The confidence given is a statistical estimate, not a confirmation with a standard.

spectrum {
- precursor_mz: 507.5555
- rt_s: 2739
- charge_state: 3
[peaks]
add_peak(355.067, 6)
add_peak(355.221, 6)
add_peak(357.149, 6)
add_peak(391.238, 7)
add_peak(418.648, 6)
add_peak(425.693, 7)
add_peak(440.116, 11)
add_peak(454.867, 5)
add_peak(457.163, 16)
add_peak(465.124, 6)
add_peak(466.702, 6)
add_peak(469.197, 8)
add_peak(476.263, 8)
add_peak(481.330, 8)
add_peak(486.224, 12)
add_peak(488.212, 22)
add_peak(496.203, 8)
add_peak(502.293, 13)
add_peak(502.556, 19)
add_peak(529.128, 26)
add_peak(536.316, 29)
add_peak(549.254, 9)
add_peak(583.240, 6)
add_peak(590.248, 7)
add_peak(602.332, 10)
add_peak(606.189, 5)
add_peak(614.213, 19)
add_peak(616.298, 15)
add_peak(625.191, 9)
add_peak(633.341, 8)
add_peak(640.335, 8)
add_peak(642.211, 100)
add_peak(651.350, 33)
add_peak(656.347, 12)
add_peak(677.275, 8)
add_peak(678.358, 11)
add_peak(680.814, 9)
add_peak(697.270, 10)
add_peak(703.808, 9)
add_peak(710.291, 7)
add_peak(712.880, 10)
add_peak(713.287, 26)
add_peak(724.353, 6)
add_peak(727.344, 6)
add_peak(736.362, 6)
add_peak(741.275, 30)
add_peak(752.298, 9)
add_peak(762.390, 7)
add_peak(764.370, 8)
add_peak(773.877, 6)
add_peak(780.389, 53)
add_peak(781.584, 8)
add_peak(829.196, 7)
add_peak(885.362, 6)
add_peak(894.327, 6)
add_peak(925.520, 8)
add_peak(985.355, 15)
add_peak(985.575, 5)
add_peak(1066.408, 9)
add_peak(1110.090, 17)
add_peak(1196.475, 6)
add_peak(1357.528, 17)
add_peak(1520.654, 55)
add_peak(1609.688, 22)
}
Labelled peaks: 536.316 is y4 | 651.350 is y5 | 780.389 is y6 | 703.808 is y11^2+ | 529.128 is b4 | 642.211 is b5 | 741.275 is b6 | 985.355 is b8 | 633.341 is y5-18 | 762.390 is y6-18 | 625.191 is b5-17 | 1357.528 is b11-17 | 614.213 is a5 | 713.287 is a6 | 486.224 is precursor-64^3+ | 1520.654 is precursor
Candidate: NM(+15.99)QDLVEDFKNK with an aluminium ion in place of three protons (+23.958 Da) (unlocalised)
Reliability: 0.90
Lower-ranked matches: none close
Taxon: Homo sapiens; Neutral mass: 1519.645 Da

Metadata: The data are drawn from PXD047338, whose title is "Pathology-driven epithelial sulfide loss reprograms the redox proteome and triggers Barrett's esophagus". Organism(s): Homo sapiens. Recorded for this sample: material: esophageal biopsy. The proteins were cleaved with trypsin. Analysis was carried out on timsTOF Pro 2.